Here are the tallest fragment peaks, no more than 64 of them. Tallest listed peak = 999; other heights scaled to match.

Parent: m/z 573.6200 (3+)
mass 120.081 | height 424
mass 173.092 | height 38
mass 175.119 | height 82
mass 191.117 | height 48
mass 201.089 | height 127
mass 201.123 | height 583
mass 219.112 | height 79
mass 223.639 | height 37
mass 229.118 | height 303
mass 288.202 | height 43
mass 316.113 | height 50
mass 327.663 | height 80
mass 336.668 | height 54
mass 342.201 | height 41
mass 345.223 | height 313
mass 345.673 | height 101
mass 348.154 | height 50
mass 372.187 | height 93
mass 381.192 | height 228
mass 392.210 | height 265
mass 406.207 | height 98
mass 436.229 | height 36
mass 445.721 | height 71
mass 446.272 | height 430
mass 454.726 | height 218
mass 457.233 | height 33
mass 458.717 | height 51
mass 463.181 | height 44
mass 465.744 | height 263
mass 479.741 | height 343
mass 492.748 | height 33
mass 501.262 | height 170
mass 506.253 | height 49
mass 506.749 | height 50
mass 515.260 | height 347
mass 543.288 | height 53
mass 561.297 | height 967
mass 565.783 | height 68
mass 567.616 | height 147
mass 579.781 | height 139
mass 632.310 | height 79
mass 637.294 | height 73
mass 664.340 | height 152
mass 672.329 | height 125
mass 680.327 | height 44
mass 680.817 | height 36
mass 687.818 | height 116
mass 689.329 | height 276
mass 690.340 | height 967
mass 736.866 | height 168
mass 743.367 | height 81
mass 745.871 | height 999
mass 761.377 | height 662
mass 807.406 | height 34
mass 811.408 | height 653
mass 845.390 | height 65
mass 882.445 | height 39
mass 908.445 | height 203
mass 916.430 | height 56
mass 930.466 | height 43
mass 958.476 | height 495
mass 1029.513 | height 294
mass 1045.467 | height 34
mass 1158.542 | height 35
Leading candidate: DLLNHAFFAEDTGLR
Estimated confidence: 0.99
Modifications: none
Molecular formula: C77H115N21O24
Calculated monoisotopic mass: 1717.8424 Da
Precursor error: -2.4 ppm
Share of listed intensity explained: 90%
Cleavages seen: 12 of 14
Measured neutral mass: 1717.838 Da
Identified fragments: 745.871 y13^2+; 561.297 y5; 690.340 y6; 761.377 y7; 811.408 b7; 201.123 a2; 958.476 b8; 446.272 y4; 120.081 immonium F; 515.260 b9^2+; 479.741 b8^2+; 345.223 y3; 229.118 b2; 1029.513 b9; 689.329 y12^2+; 381.192 y7^2+; 454.726 y8^2+; 908.445 y8; 736.866 y13-18^2+; 664.340 b6; 567.616 prec-18^3+; 579.781 b10^2+; 201.089 int AE; 672.329 y6-18; 687.818 b12^2+; 345.673 y6^2+; 406.207 b7^2+; 372.187 y7-18^2+; 175.119 y1; 743.367 y7-18; 219.112 int AF; 632.310 y11^2+; 637.294 b11^2+; 445.721 y8-18^2+; 336.668 y6-18^2+; 543.288 y5-18; 316.113 int AED; 348.154 int FAE; 506.749 b9-17^2+; 506.253 b9-18^2+; 191.117 int AF-28; 463.181 int FAED; 680.327 y12-18^2+; 288.202 y2; 342.201 b3; 173.092 int AE-28; 223.639 y4^2+; 680.817 y12-17^2+; 436.229 int LNHA

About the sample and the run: Recorded for this sample: run type: standard. Fragment ions were generated by HCD. Source: synthetic peptides.